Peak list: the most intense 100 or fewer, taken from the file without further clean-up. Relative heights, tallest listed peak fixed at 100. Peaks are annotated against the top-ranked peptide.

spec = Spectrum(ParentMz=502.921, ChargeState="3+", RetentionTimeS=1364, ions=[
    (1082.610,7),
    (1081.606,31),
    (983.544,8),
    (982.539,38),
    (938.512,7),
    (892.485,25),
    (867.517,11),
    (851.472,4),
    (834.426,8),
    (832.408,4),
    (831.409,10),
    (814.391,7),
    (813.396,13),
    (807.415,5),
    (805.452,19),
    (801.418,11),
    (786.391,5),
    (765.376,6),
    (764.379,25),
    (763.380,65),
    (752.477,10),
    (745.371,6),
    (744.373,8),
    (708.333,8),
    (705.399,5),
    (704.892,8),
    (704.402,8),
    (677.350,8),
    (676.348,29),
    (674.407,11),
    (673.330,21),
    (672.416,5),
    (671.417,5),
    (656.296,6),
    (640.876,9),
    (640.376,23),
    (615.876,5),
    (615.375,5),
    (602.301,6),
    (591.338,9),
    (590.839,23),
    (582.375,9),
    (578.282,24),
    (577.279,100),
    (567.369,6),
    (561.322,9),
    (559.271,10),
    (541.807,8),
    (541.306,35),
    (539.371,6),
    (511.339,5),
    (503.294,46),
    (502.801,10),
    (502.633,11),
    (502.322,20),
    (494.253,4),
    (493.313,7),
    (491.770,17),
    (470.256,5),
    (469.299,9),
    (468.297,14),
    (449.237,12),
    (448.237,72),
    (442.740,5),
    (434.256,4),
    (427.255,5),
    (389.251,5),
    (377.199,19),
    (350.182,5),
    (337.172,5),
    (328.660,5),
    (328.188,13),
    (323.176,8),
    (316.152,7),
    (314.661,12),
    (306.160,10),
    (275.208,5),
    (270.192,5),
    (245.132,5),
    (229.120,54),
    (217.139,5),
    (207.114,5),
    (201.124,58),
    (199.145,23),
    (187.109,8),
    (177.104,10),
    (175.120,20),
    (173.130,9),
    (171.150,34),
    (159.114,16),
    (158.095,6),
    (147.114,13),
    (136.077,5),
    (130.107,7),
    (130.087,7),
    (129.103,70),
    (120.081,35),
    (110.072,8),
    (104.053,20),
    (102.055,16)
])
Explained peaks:
* 175.120 = y1
* 306.160 = y2
* 377.199 = y3
* 448.237 = y4
* 577.279 = y5
* 676.348 = y6
* 763.380 = y7
* 834.426 = y8
* 602.301 = b5
* 673.330 = b6
* 337.172 = b6^2
* 744.373 = b7
* 831.409 = b8
* 158.095 = y1-NH3
* 559.271 = y5-H2O
* 328.660 = b6-NH3^2
* 813.396 = b8-H2O
* 316.152 = SVE internal
* 102.055 = imm(E)
* 104.053 = imm(M)
* 449.237 = y4 M+1
* 578.282 = y5 M+1
* 677.350 = y6 M+1
* 745.371 = b7 M+1
* 764.379 = y7 M+1
* 765.376 = y7 M+2
* 832.408 = b8 M+1
Shortlist:
1) MKDLNAASVEAAMR [99%]
Formula: C61H107N19O21S2
Theoretical neutral mass: 1505.7330 Da
Explained intensity: 35%
Cleavages seen: 9 of 13
Species: Acididesulfobacillus acetoxydans
Neutral mass: 1505.741 Da
Further peaks fit a co-eluting peptide: VEVVVDDGIAHVKK (3+), giving y1 147.114, b2 229.120, y2 275.208, b3 328.188, b4 427.255, y4 511.339, y5 582.375, y7 752.477, y9 982.539, y10 1081.606

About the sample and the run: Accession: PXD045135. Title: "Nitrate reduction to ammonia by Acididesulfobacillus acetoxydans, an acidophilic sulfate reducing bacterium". This sample is of Acididesulfobacillus acetoxydans origin. Sample details: strain: DSM 29876; material: cells; medium: anoxic basal medium with glycerol and yeast extract; time: mid-exponential phase; treatment: nitrate as electron acceptor (20 mM nitrate). Proteolysis was carried out with trypsin. For these measurements the instrument was Orbitrap Exploris 480 and fragmentation was done by HCD.